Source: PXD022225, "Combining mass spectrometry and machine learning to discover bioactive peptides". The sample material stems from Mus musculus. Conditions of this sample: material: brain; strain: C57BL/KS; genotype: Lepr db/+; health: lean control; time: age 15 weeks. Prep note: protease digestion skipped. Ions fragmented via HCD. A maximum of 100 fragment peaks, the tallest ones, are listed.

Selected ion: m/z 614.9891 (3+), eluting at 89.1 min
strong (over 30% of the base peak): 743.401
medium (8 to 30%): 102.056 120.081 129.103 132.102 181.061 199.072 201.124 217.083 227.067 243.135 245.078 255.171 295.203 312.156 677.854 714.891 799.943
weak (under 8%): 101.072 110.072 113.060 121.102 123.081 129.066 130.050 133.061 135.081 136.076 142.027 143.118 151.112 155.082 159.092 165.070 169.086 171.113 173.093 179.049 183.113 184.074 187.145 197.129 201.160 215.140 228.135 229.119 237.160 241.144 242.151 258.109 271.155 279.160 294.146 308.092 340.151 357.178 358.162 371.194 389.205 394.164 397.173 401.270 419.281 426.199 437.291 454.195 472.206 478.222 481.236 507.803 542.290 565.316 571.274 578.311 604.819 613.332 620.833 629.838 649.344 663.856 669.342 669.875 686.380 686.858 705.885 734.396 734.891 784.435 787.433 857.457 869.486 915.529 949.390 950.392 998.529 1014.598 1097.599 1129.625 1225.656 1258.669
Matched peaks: imm(Q) 101.072; a1 102.056; y1 132.102; internal IG-CO 143.118; internal IG 171.113; internal DI-CO 201.124; a2 217.083; b2-H2O 227.067; internal IGG 228.135; internal DI 229.119; internal LQ 242.151; y2-H2O 243.135; b2 245.078; internal QE 258.109; b3-H2O 340.151; internal GGLE 357.178; b3 358.162; y3-H2O 371.194; y3 389.205; b4-H2O 397.173; b5-H2O 454.195; b5 472.206; y8++ 507.803; y9++ 565.316; y10-H2O++ 620.833; y10++ 629.838; y11++ 686.380; y12-H2O++ 705.885; y12++ 714.891; y13-H2O++ 734.396; y13-NH3++ 734.891; y13++ 743.401; y6 787.433; y14++ 799.943; y15++ 857.457; y7 915.529; y8 1014.598; y9 1129.625; y10 1258.669
Leading candidate: EDIGGLEDVKRELQEL, probability 99%
Modifications: none; Elemental formula: C78H131N21O30; Calculated mass: 1841.9371 Da; Precursor mass error: +4.6 ppm; Matched intensity: 61%; Bonds covered: 12 of 15; Source protein: Transitional endoplasmic reticulum ATPase (Vcp, Q01853); Location: 477-492; Protein's organism: Mus musculus; Precursor neutral mass: 1841.945 Da; Residues whose order the peaks leave open: R11-L13, Q14-E15